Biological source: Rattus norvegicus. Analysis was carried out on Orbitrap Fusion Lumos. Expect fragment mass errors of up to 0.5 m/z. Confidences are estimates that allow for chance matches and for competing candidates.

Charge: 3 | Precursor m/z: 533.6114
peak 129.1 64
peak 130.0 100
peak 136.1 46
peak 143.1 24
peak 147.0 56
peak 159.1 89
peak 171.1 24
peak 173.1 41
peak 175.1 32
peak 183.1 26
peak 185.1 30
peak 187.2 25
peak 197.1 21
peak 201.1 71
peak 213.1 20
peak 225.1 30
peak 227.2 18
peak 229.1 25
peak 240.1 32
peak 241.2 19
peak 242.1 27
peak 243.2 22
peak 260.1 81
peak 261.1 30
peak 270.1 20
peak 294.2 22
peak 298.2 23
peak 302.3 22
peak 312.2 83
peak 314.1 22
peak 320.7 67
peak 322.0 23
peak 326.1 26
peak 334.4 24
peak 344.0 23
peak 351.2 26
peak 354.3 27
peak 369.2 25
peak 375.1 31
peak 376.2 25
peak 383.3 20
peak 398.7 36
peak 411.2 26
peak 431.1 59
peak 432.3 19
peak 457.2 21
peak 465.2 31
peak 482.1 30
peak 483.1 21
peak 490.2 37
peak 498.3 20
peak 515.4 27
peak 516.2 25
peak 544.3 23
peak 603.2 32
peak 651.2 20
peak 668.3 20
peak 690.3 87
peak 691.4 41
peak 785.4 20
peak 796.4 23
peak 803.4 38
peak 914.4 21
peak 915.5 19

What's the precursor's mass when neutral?
M = (m/z − 1.00728) × 3 = 1597.812 Da.

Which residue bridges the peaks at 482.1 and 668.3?
The observed gap, 186.2, agrees with the residue mass of tryptophan (W), 186.1.

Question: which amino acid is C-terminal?
Lysine, K.

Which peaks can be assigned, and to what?
imm. W at 159.1 | y6 at 690.3 | y2 at 260.1 | y1-H2O at 129.1 | y1 at 147.0 | y6 isotope at 691.4 | y7 at 803.4 | y4 at 490.2 | b6^2+ at 398.7 | y5 at 603.2 | b2 at 240.1 | b4-NH3 at 465.2 | y3 at 375.1 | b4 at 482.1 | y2-H2O at 242.1 | a3 at 326.1 | b6 at 796.4 | y5^2+ at 302.3 | y8-NH3 at 914.4 | b5-NH3 at 651.2 | b5 at 668.3

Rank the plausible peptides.
[Dehydrated]-EKNQWQLSLDDLK - 99%

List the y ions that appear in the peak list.
y1, y2, y3, y4, y5, y6 and y7.

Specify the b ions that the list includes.
b2, b4, b5 and b6.

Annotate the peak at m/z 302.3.
For m/z 302.3, the assignment is y5^2+: the last 5 residues (LDDLK), charge 2+.

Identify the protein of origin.
2',3'-cyclic-nucleotide 3'-phosphodiesterase (Cnp, P13233), residues 162 to 174.